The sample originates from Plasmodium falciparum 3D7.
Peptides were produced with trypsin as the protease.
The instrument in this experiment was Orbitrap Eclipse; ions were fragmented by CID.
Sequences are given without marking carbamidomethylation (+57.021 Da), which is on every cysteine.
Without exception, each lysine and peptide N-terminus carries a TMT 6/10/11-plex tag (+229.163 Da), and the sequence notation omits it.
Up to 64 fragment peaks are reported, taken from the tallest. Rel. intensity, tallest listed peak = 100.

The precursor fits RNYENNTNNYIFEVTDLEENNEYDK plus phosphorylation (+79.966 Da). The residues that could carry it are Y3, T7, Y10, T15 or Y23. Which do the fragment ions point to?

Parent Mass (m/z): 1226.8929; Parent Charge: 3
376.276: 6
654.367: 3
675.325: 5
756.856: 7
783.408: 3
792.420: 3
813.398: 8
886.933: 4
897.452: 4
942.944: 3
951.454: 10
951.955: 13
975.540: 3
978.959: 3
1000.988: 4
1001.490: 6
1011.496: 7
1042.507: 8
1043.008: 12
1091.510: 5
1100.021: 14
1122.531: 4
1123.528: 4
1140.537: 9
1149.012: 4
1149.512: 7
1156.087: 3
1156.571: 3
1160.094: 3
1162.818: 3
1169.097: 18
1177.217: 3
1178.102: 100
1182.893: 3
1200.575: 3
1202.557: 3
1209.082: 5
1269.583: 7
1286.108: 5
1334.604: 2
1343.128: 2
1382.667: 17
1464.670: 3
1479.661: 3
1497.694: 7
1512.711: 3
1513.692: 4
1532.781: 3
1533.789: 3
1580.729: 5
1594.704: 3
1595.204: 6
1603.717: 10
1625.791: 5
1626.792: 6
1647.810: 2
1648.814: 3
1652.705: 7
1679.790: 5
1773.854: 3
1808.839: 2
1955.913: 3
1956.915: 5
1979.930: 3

The modification is located at T15, i.e. RNYENNTNNYIFEVT(ph)DLEENNEYDK. The observation of b10++ at 756.856, b11++ at 813.398 and b13++ at 951.454 is consistent with T15 and inconsistent with Y10. b10++ at 756.856, b11++ at 813.398 and b13++ at 951.454 can be explained by T15 but not by T7. Judged by y7 at 1140.537, y9 at 1382.667 and y10 at 1497.694, the fit is to T15 and not to Y23.

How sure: 99%
Peaks accounted for:
y1	376.28
y3	654.37
b9++	675.33
b10++	756.86
y4	783.41
b4	792.42
b11++	813.40
b12++	886.93
y5	897.45
b13-NH3++	942.94
b13++	951.45
b13++ 13C	951.96
b14++	1000.99
b14++ 13C	1001.49
y6	1011.50
b15-H3PO4++	1042.51
b15-H3PO4++ 13C	1043.01
b16-H3PO4++	1100.02
y7-H2O	1122.53
y7-H2O 13C	1123.53
y7	1140.54
b16++	1149.01
b16++ 13C	1149.51
b17-H3PO4++	1156.57
y8	1269.58
b19++	1334.60
y9	1382.67
y10	1497.69
b10	1512.71
y11-H3PO4	1580.73
b23++	1594.70
b23++ 13C	1595.20
b11	1625.79
b11 13C	1626.79
y12-H3PO4	1679.79
y13-H3PO4	1808.84
y14-H3PO4	1955.91
y14-H3PO4 13C	1956.92